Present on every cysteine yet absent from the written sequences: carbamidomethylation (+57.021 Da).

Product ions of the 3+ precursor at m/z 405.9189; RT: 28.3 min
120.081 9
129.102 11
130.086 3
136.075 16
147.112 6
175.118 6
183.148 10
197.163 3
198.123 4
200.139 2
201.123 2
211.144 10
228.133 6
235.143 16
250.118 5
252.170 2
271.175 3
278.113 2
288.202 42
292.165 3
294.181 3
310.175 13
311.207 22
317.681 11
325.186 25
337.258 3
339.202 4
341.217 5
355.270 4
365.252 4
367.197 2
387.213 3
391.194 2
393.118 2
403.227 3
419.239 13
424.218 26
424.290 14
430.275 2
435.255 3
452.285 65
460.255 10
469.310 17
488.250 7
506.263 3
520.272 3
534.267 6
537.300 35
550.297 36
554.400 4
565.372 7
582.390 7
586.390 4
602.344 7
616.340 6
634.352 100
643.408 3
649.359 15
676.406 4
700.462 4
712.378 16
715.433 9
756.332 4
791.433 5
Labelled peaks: 634.352 y5 | 452.285 b4-NH3 | 537.300 y4 | 424.218 y3 | 325.186 int. NIP | 469.310 b4 | 136.075 imm. Y | 310.175 y2 | 317.681 y5 2+ | 129.102 y1-H2O | 211.144 int. IP | 183.148 int. IP-CO | 582.390 b5 | 488.250 int. PLNY | 565.372 b5-NH3 | 228.133 int. LN | 147.112 y1 | 341.217 int. LLN | 250.118 int. NY-CO | 554.400 a5 | 355.270 b3 | 520.272 y4-NH3 | 337.258 b3-H2O | 130.086 y1-NH3 | 292.165 y2-H2O | 200.139 int. LN-CO | 391.194 int. LNY | 278.113 int. NY
Matches:
  KLLNIPLNYK: 99%
Modified residues: none | Molecular formula: C58H98N14O14 | Matched intensity: 58% | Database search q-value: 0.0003 | Protein: Phosphoserine aminotransferase (PPAR00522_LOCUS22059, A0A7S0VRF6) | Residues whose order the peaks leave open: K1-L3

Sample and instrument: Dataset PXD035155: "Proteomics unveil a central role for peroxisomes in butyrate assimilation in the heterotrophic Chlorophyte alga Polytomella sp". The sample originates from Polytomella sp. SAG 198.80. The digest was prepared with trypsin. Tandem mass spectra were obtained on Q Exactive HF.